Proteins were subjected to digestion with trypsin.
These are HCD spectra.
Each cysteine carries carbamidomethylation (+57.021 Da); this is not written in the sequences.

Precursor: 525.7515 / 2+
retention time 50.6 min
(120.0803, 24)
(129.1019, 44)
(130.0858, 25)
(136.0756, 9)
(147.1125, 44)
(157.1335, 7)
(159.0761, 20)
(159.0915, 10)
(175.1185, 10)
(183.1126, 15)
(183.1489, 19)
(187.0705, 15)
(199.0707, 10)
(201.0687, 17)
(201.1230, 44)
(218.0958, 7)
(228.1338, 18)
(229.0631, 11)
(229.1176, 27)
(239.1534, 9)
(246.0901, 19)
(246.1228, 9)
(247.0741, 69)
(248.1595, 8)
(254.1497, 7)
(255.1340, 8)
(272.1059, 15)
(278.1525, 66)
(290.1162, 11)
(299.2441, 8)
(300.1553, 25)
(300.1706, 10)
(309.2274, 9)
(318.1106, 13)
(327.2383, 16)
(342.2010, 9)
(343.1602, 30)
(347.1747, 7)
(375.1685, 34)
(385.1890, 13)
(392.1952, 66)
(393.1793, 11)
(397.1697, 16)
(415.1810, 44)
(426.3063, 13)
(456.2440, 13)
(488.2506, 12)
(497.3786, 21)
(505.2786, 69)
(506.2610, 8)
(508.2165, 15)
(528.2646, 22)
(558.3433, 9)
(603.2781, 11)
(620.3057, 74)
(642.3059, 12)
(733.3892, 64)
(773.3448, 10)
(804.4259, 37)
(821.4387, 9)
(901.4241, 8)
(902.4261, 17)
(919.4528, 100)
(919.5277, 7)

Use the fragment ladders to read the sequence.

The precursor ion (m/z 525.7515, charge 2+) has a neutral mass of 1049.488 Da.

Series: y; read from: C-terminus; start: water plus a proton (19.018):
y1 147.1125: +128.0947 = K
y2 278.1525: +131.0400 = M
y3 392.1952: +114.0427 = N
y4 505.2786: +113.0834 = L/I
y5 620.3057: +115.0271 = D
y6 733.3892: +113.0835 = L/I
y7 804.4259: +71.0367 = A
y8 919.4528: +115.0269 = a mass that would fit D
Last y ion to MH+: 131.04 = M

b series, read from the N-terminus, starting from a proton (1.007):
b2 247.0741: +246.0668 = possibly D + M
b3 318.1106: +71.0365 = A
b 773.3448: +455.2342 = residues not identified by this step
Beyond the last b ion, up to the whole peptide (MH+, less water): 259.14 = possibly K + M

What the steps support is M<gap 115.0269>ALDLNMK; they leave the rest open. I and L are not distinguished.

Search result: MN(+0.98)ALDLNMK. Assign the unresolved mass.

N(+0.98) weighs 115.027, for the gap of 115.0269.
The peptide's calculated mass is 1049.489 Da.

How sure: near certain, 99%
Matched peaks:
y1	147.1125
y2	278.1525
y3	392.1952
y4	505.2786
y5	620.3057
y6	733.3892
y7	804.4259
y8	919.4528
b2	247.0741
b3	318.1106
b7	773.3448
y1-H2O	129.1019
y1-NH3	130.0858
y3-NH3	375.1685
y4-NH3	488.2506
y5-NH3	603.2781
y8-NH3	902.4261
b2-H2O	229.0631
a3	290.1162
internal N(+0.98)A-CO	159.0761
internal N(+0.98)A	187.0705
internal LD-CO	201.1230
internal NM-CO	218.0958
internal LN	228.1338
internal LD	229.1176
internal NM	246.0901
internal N(+0.98)AL	300.1553
internal LDL	342.2010
internal DLN	343.1602
internal N(+0.98)ALD	415.1810
internal LDLN	456.2440